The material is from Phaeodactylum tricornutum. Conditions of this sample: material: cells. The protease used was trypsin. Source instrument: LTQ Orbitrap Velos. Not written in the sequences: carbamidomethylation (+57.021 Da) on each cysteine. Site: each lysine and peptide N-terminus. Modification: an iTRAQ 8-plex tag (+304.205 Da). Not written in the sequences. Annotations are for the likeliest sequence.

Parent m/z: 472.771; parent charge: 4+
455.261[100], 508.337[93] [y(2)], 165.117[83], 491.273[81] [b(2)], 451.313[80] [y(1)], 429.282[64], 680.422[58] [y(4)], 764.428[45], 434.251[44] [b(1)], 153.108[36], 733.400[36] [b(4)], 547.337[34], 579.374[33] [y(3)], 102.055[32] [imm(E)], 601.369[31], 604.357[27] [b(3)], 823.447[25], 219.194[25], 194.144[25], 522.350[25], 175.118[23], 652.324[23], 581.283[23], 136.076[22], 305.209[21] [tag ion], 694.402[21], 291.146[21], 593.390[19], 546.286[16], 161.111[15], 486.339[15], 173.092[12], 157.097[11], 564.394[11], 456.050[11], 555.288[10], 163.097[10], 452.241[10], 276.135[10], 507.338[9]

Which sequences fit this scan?
EGIEFQTVTAGK 99%

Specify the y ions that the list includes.
y1, y2, y3 and y4.

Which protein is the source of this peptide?
Uncharacterized protein (PHATRDRAFT_4014, B7GB46), residues 117 to 128.